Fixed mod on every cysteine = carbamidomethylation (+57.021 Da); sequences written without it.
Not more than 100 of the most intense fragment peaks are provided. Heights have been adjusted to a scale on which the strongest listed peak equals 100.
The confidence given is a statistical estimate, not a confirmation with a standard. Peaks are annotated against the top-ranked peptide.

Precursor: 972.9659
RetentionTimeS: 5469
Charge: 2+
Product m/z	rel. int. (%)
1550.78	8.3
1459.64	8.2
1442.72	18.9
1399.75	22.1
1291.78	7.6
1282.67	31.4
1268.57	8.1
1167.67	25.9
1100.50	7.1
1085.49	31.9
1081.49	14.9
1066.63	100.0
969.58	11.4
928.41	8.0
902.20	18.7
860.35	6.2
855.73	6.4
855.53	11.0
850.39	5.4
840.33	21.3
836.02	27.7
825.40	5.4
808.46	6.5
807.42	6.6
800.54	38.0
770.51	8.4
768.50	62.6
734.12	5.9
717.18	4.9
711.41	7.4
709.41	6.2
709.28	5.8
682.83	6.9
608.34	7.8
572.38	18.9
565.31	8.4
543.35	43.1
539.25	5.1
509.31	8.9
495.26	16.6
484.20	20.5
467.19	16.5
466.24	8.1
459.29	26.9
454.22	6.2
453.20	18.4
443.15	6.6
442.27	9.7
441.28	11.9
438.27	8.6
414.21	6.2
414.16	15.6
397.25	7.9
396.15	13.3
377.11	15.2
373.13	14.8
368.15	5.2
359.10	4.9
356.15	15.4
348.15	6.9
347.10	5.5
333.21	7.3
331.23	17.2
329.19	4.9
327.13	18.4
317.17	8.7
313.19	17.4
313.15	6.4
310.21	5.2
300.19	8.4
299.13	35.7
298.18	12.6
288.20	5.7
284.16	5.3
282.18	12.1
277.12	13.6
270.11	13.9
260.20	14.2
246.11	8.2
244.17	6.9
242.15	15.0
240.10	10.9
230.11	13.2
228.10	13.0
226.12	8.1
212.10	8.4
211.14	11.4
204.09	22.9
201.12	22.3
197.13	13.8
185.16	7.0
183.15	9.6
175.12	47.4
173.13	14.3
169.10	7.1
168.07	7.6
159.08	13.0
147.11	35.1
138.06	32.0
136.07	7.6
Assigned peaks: 147.11 [y1], 159.08 [a2], 212.10 [internal ATG-18], 228.10 [internal TGS-18], 230.11 [internal ATG], 246.11 [internal TGS], 260.20 [y2], 270.11 [b3-18], 284.16 [internal SPV], 299.13 [internal PNS], 310.21 [internal PVI], 313.15 [internal TPN], 313.19 [internal IQA], 327.13 [b4-18], 331.23 [y3], 347.10 [internal ACD], 359.10 [internal CDT-18], 377.11 [internal CDT], 397.25 [internal SPVI], 414.16 [b5-18], 438.27 [internal PVIQ], 441.28 [y4-18], 442.27 [y4-17], 459.29 [y4], 495.26 [internal PNSPV], 509.31 [internal PVIQA], 572.38 [y5], 608.34 [internal PNSPVI], 768.50 [y7], 855.53 [y8], 969.58 [y9], 1066.63 [y10], 1167.67 [y11], 1442.72 [y13]
Best candidate: DATGSACDTPNSPVIQAIK (confidence 99%)
Mods: only the fixed ones
Chemical formula: C80H133N23O31S
Calculated mass: 1943.9259 Da
Matched intensity: 42%
Backbone bonds with an ion: 11 of 18
Neutral mass: 1943.917 Da
Order not fixed by the main ion series: D1-A6, C7-D8, P13-V14

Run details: Sample species: Schistosoma mansoni. Recorded for this sample: material: male posterior third (back end); time: adult, 45 days after mouse infection; sex: male. For digestion, trypsin was used.